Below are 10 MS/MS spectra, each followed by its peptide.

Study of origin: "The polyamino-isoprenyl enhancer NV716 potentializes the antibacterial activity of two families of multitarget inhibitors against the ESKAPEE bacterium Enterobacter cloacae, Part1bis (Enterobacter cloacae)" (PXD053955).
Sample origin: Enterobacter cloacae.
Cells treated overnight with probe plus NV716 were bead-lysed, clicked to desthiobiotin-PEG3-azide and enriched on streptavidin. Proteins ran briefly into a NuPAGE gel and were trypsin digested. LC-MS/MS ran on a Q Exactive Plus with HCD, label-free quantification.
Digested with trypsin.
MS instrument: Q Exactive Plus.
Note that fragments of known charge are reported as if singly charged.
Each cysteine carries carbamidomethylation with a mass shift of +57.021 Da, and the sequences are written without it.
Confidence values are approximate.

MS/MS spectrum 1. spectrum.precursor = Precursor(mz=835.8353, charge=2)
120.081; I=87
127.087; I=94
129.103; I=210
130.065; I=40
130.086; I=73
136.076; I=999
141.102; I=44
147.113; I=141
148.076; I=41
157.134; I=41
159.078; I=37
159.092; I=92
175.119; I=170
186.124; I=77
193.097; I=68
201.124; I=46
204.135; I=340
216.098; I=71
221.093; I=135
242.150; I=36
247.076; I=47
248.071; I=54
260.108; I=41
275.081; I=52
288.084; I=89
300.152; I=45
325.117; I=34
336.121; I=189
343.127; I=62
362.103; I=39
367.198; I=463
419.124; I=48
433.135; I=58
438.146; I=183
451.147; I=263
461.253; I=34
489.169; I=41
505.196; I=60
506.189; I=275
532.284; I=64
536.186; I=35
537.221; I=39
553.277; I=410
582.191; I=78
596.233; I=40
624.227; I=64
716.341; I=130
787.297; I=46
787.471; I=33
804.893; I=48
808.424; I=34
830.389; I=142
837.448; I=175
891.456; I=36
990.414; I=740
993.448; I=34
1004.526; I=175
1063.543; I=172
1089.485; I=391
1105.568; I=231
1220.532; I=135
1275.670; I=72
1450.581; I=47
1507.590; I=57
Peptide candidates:
- YGDDMVCNYWYGK 0.99
PTMs: only the fixed ones; Calculated monoisotopic mass: 1669.6541 Da; Intensity explained: 70%; Bond coverage: 12 of 12; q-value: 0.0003; Precursor neutral mass: 1669.656 Da; Residues whose order the peaks leave open: none
Ions assigned: 129.103 is y1-H2O+, 130.086 is y1-NH3+, 136.076 is immonium Y, 147.113 is y1+, 159.092 is immonium W, 186.124 is y2-H2O+, 193.097 is a2+, 204.135 is y2+, 221.093 is b2+, 247.076 is internal DM, 260.108 is internal VC, 275.081 is internal CN, 288.084 is internal GDD, 336.121 is b3+, 362.103 is internal DDM, 367.198 is y3+, 419.124 is internal GDDM, 433.135 is b4-H2O+, 438.146 is internal CNY, 451.147 is b4+, 553.277 is y4+, 582.191 is b5+, 624.227 is internal CNYW, 716.341 is y5+, 830.389 is y6+, 990.414 is y7+, 1089.485 is y8+, 1220.532 is y9+, 1450.581 is y11+, 1507.590 is y12+

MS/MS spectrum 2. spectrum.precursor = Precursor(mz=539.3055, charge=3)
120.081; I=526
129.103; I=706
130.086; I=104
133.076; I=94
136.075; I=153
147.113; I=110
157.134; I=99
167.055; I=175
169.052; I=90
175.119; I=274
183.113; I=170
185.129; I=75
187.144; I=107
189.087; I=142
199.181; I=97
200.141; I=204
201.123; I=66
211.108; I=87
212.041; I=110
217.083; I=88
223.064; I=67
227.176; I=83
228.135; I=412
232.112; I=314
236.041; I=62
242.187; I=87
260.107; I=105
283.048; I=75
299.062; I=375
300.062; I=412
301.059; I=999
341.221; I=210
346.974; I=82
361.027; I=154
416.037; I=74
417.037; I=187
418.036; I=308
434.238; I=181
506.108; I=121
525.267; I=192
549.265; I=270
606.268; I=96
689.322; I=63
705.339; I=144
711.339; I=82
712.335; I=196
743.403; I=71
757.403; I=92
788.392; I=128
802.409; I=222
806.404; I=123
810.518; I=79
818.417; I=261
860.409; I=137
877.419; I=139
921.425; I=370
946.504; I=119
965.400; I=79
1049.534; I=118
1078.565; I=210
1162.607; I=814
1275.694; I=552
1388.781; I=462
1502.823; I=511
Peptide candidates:
- INLILKDEKDTSAR 0.99
PTMs: none; Calculated monoisotopic mass: 1614.8941 Da; Intensity explained: 38%; Bond coverage: 10 of 13; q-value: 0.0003; Precursor neutral mass: 1614.895 Da; Residues whose order the peaks leave open: E8-K9, T11-A13
Ions assigned: 175.119 is y1+, 200.141 is a2+, 211.108 is b2-NH3+, 228.135 is b2+, 341.221 is b3+, 434.238 is y4+, 525.267 is y9++, 549.265 is y5+, 743.403 is y13-NH3++, 788.392 is y7-H2O+, 806.404 is y7+, 810.518 is b7+, 921.425 is y8+, 1049.534 is y9+, 1162.607 is y10+, 1275.694 is y11+, 1388.781 is y12+, 1502.823 is y13+

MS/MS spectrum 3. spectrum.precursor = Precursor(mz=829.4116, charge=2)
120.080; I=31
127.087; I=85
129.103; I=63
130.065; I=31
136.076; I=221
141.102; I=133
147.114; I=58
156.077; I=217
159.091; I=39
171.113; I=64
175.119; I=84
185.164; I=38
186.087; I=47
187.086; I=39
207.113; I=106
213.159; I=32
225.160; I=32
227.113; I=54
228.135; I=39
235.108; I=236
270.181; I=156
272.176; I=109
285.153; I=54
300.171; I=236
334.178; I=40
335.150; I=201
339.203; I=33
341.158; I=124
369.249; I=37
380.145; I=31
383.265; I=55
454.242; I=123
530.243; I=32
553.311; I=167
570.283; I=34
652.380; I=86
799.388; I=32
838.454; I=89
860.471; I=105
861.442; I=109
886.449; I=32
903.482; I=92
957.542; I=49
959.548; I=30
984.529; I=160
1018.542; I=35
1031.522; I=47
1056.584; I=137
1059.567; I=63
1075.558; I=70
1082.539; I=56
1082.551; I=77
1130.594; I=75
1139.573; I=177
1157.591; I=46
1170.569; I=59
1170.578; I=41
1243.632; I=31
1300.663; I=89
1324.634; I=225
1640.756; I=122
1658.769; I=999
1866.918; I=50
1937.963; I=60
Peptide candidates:
- YAVGQGPM(+15.99)WVVINAH 0.98
PTMs: oxidation on M8; Calculated monoisotopic mass: 1656.8082 Da; Intensity explained: 33%; Bond coverage: 11 of 14; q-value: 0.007; Precursor neutral mass: 1656.809 Da; Residues whose order the peaks leave open: Y1-A2, G4-Q5, P7-M8
Ions assigned: 136.076 is immonium Y, 156.077 is y1+, 159.091 is immonium W, 207.113 is a2+, 227.113 is y2+, 228.135 is internal AVG, 235.108 is b2+, 334.178 is b3+, 341.158 is y3+, 454.242 is y4+, 530.243 is internal PM(+15.99)WV, 553.311 is y5+, 570.283 is y10++, 652.380 is y6+, 838.454 is y7+, 1082.551 is y9+, 1139.573 is y10+, 1324.634 is y12+

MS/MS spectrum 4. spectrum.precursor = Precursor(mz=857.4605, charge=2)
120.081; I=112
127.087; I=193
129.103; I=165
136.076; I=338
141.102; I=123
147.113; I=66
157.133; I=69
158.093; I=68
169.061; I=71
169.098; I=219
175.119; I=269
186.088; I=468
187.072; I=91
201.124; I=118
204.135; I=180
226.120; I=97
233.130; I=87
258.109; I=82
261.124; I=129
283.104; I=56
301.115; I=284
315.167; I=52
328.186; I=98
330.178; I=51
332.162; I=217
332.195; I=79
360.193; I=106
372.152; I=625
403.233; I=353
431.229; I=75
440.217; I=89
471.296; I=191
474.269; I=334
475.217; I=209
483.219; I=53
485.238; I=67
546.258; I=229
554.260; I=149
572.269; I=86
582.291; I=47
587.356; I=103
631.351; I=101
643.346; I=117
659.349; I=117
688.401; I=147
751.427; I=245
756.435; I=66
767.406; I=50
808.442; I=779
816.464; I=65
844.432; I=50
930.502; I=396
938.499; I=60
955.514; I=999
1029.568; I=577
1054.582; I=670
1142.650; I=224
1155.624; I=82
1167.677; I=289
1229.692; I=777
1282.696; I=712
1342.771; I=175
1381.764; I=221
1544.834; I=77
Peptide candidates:
- NADAISLVNQTIAAQGK 0.99
PTMs: none; Calculated monoisotopic mass: 1712.9057 Da; Intensity explained: 43%; Bond coverage: 15 of 16; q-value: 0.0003; Precursor neutral mass: 1712.906 Da; Residues whose order the peaks leave open: N1-A2
Ions assigned: 129.103 is y1-H2O+, 147.113 is y1+, 158.093 is a2+, 169.061 is b2-NH3+, 186.088 is b2+, 187.072 is internal AD, 201.124 is internal IS, 204.135 is y2+, 258.109 is internal ADA, 283.104 is b3-H2O+, 301.115 is b3+, 315.167 is y3-NH3+, 332.195 is y3+, 372.152 is b4+, 403.233 is y4+, 474.269 is y5+, 485.238 is b5+, 554.260 is b6-H2O+, 572.269 is b6+, 587.356 is y6+, 688.401 is y7+, 816.464 is y8+, 930.502 is y9+, 1029.568 is y10+, 1142.650 is y11+, 1229.692 is y12+, 1342.771 is y13+

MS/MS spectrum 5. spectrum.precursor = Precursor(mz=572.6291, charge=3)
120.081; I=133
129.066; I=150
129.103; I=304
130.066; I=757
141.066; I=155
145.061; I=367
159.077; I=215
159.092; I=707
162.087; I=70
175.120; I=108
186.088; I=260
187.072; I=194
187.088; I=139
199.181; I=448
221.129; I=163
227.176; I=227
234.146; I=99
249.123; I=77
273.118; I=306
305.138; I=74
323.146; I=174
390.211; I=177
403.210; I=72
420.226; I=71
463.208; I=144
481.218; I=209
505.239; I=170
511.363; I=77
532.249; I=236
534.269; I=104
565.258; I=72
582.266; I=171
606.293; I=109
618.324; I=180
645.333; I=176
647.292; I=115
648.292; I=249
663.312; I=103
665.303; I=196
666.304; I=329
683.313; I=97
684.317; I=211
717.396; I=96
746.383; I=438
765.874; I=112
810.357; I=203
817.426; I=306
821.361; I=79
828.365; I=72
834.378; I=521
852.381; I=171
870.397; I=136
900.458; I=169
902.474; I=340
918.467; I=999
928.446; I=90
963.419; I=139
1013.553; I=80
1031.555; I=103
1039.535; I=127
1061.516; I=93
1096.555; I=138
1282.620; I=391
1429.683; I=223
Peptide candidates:
- LKGLVNQEGNENWSK 0.90
PTMs: none; Calculated monoisotopic mass: 1714.8638 Da; Intensity explained: 16%; Bond coverage: 7 of 14; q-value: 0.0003; Precursor neutral mass: 1714.865 Da; Residues whose order the peaks leave open: L1-V5, N6-Q7, G9-N10, S14-K15
Ions assigned: 129.103 is y1-H2O+, 159.092 is immonium W, 234.146 is y2+, 420.226 is y3+, 511.363 is b5+, 534.269 is y4+, 663.312 is y5+, 834.378 is y7+, 963.419 is y8+

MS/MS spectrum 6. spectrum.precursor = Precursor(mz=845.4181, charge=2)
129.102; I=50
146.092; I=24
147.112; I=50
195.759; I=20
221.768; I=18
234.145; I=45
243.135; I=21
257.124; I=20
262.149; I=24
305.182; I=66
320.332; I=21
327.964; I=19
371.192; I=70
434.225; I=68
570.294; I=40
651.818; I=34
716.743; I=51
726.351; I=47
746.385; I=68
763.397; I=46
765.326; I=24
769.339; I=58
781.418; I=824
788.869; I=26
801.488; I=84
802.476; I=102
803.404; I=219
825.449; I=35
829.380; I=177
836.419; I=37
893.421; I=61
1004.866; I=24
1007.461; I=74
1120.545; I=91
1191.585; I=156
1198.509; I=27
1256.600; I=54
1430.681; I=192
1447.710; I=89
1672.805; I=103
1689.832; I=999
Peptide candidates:
- LEQQALNKESDEASK 0.99
PTMs: none; Calculated monoisotopic mass: 1688.8217 Da; Intensity explained: 53%; Bond coverage: 12 of 14; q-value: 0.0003; Precursor neutral mass: 1688.822 Da; Residues whose order the peaks leave open: E9-D11
Ions assigned: 129.102 is y1-H2O+, 147.112 is y1+, 234.145 is y2+, 243.135 is b2+, 305.182 is y3+, 371.192 is b3+, 434.225 is y4+, 570.294 is b5+, 651.818 is y12-NH3++, 765.326 is y7+, 788.869 is y14++, 836.419 is precursor-H2O++, 893.421 is y8+, 1007.461 is y9+, 1120.545 is y10+, 1191.585 is y11+, 1256.600 is b11+, 1430.681 is y13-NH3+, 1447.710 is y13+, 1689.832 is precursor+

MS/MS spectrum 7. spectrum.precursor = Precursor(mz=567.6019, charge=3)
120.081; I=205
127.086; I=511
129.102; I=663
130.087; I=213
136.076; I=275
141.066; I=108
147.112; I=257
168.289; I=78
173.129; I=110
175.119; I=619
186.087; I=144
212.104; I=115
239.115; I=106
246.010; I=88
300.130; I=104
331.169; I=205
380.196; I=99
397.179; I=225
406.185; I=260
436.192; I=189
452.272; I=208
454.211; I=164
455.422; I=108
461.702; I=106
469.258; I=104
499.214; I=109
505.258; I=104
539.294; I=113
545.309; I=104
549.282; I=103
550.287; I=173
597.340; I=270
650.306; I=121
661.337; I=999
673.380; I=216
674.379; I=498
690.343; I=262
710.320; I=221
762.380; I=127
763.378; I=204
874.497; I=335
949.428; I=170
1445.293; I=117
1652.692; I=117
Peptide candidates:
- TPDQGPNTQTPAQM(+15.99)AK 0.90
PTMs: oxidation on M14; Calculated monoisotopic mass: 1699.7835 Da; Intensity explained: 29%; Bond coverage: 5 of 15; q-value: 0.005; Precursor neutral mass: 1699.784 Da; Residues whose order the peaks leave open: T1-G5, P6-N7, T8-Q9, P11-A15
Ions assigned: 129.102 is y1-H2O+, 130.087 is y1-NH3+, 147.112 is y1+, 331.169 is y6++, 499.214 is b5+, 661.337 is y6+, 710.320 is b7+, 762.380 is y7+

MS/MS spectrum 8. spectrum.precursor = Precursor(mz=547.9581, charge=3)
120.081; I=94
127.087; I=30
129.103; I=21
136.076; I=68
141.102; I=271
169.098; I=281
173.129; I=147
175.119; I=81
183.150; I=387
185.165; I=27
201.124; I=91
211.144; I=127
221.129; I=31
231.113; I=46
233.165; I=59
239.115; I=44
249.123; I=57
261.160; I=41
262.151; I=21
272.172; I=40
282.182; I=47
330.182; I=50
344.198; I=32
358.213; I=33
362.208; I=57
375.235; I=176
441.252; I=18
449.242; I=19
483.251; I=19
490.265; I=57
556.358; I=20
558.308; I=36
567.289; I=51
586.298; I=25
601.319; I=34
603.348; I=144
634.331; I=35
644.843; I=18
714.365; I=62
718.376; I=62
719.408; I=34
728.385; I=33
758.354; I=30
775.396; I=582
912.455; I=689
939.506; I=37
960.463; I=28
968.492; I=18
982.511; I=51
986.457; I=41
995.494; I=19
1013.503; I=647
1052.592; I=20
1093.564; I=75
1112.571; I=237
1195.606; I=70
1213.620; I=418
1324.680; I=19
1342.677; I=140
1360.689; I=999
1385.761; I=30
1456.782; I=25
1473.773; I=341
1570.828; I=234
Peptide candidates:
- APIFTVTHGDIDLSR 0.99
PTMs: none; Calculated monoisotopic mass: 1640.8522 Da; Intensity explained: 88%; Bond coverage: 14 of 14; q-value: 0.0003; Precursor neutral mass: 1640.852 Da; Residues whose order the peaks leave open: none
Ions assigned: 120.081 is immonium F, 141.102 is a2+, 169.098 is b2+, 173.129 is internal TV-CO, 175.119 is y1+, 183.150 is internal PI-CO, 201.124 is internal TV, 211.144 is internal PI, 221.129 is internal FT-CO, 231.113 is internal FT-H2O, 233.165 is internal IF-CO, 239.115 is internal TH, 249.123 is internal FT, 261.160 is internal IF, 262.151 is y2+, 282.182 is b3+, 344.198 is internal IFT-H2O, 358.213 is y3-NH3+, 362.208 is internal IFT, 375.235 is y3+, 449.242 is internal FTVT, 490.265 is y4+, 603.348 is y5+, 718.376 is y6+, 728.385 is y13-H2O++, 775.396 is y7+, 912.455 is y8+, 995.494 is y9-H2O+, 1013.503 is y9+, 1112.571 is y10+, 1195.606 is y11-H2O+, 1213.620 is y11+, 1342.677 is y12-H2O+, 1360.689 is y12+, 1473.773 is y13+, 1570.828 is y14+

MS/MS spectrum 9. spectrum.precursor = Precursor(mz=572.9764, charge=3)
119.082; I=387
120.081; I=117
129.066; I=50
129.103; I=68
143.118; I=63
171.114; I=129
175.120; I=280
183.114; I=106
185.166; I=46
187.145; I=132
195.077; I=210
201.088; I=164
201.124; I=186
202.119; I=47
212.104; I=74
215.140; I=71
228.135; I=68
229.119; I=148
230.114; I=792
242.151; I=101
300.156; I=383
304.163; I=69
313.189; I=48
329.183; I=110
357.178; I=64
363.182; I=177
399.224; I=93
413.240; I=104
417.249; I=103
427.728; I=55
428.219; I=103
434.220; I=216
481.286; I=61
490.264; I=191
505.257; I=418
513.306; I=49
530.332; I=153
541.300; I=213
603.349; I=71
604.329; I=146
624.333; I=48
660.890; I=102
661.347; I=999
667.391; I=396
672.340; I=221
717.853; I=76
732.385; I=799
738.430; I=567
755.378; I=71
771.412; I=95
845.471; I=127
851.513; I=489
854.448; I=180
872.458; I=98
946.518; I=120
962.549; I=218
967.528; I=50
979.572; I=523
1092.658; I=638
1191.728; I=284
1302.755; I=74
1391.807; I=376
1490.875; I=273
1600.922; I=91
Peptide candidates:
- VEQALMVTIAGVAAGMR 0.99
PTMs: none; Calculated monoisotopic mass: 1715.9062 Da; Intensity explained: 39%; Bond coverage: 14 of 16; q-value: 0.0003; Precursor neutral mass: 1715.907 Da; Residues whose order the peaks leave open: V1-E2, G15-M16
Ions assigned: 175.120 is y1+, 201.124 is a2+, 228.135 is internal AGV, 229.119 is b2+, 242.151 is internal IAG, 313.189 is internal QAL, 329.183 is a3+, 357.178 is b3+, 363.182 is y3+, 428.219 is b4+, 434.220 is y4+, 505.257 is y5+, 513.306 is a5+, 541.300 is b5+, 604.329 is y6+, 661.347 is y7+, 672.340 is b6+, 732.385 is y8+, 771.412 is b7+, 845.471 is y9+, 854.448 is b8-H2O+, 872.458 is b8+, 946.518 is y10+, 967.528 is b9-H2O+

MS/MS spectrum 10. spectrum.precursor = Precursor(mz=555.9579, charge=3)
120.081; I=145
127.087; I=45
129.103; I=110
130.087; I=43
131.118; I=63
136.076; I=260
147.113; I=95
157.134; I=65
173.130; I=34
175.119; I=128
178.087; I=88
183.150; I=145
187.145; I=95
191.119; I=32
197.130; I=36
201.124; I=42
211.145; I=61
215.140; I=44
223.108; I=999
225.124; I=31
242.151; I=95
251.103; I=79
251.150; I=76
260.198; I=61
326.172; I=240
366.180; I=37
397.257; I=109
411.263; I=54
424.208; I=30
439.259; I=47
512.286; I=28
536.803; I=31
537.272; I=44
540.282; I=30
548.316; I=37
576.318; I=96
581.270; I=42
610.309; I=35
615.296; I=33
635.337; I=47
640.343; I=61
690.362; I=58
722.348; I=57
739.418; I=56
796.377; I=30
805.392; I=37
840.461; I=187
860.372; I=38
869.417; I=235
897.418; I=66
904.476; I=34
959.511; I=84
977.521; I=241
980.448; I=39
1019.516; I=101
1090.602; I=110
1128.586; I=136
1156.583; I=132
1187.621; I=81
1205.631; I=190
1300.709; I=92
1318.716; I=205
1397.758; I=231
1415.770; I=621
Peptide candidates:
- SYPLDIHTVQDHLK 0.99
PTMs: none; Calculated monoisotopic mass: 1664.8522 Da; Intensity explained: 69%; Bond coverage: 12 of 13; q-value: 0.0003; Precursor neutral mass: 1664.852 Da; Residues whose order the peaks leave open: S1-Y2
Ions assigned: 129.103 is y1-H2O+, 130.087 is y1-NH3+, 136.076 is immonium Y, 147.113 is y1+, 173.130 is internal TV-CO, 183.150 is internal PL-CO, 201.124 is internal TV, 211.145 is internal PL, 223.108 is a2+, 251.103 is b2+, 251.150 is internal IH, 260.198 is y2+, 326.172 is internal PLD, 366.180 is internal DIH, 397.257 is y3+, 439.259 is internal PLDI, 512.286 is y4+, 536.803 is y9-H2O++, 576.318 is internal PLDIH, 640.343 is y5+, 739.418 is y6+, 840.461 is y7+, 959.511 is y8-H2O+, 977.521 is y8+, 1090.602 is y9+, 1187.621 is y10-H2O+, 1205.631 is y10+, 1300.709 is y11-H2O+, 1318.716 is y11+, 1397.758 is y12-H2O+, 1415.770 is y12+